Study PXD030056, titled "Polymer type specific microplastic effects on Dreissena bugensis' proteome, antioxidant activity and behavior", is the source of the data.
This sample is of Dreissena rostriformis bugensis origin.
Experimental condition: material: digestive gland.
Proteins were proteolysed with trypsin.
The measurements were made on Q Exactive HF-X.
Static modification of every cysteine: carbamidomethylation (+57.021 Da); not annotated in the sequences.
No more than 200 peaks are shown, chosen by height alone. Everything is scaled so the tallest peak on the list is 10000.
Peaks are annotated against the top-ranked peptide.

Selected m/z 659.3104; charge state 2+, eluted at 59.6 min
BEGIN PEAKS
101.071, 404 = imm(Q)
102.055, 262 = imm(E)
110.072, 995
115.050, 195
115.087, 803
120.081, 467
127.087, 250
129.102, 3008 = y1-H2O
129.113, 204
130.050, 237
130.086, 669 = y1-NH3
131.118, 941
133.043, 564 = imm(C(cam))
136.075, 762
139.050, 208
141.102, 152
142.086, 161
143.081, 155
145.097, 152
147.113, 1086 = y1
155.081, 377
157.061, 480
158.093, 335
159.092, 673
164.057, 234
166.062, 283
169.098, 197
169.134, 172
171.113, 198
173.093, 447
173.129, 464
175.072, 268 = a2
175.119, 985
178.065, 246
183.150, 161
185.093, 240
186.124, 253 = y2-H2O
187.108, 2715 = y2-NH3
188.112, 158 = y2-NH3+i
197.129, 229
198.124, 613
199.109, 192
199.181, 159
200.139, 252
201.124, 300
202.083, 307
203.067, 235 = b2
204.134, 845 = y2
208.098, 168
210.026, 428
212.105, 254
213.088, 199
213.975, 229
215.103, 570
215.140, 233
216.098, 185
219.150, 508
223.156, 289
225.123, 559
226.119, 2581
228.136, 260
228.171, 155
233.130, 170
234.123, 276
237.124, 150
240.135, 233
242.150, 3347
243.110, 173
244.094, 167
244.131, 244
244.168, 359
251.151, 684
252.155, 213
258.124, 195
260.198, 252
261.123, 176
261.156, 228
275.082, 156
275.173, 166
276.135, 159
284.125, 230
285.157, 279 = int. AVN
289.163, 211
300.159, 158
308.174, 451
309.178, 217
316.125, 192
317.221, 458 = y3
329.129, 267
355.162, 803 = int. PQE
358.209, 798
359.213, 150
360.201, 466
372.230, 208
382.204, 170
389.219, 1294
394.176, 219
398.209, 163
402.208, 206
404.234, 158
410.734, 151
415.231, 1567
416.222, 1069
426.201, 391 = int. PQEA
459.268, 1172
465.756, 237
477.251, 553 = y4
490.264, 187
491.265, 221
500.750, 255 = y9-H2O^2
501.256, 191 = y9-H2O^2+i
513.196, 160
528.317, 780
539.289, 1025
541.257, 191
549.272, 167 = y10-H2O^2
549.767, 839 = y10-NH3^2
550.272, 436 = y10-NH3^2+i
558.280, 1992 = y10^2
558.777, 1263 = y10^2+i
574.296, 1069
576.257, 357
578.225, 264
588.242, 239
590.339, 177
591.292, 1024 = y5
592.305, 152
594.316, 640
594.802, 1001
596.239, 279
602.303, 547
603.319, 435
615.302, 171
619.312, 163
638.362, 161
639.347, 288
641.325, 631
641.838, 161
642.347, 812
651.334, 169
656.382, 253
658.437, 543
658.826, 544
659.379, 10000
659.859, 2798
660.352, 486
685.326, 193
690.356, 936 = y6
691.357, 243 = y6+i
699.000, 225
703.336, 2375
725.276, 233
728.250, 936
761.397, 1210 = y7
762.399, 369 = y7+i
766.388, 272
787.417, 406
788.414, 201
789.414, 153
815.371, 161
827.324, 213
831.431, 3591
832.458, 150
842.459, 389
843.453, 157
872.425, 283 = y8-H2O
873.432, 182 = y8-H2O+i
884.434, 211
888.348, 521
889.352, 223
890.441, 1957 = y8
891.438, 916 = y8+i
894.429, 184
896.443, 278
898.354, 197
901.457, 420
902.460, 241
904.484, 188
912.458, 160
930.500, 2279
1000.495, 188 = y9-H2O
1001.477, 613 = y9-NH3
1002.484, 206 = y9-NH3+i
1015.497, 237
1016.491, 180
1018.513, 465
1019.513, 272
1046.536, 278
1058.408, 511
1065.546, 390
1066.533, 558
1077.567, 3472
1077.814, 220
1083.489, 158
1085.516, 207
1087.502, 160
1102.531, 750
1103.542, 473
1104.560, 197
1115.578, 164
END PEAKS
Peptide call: SDPQEAVNCLGK
Match probability: 99%
Modified residues: only the fixed ones
Formula: C53H88N16O21S
Theoretical neutral mass: 1316.6031 Da
Share of listed intensity explained: 24%
Bonds covered: 9 of 11
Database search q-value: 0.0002
Neutral mass: 1316.606 Da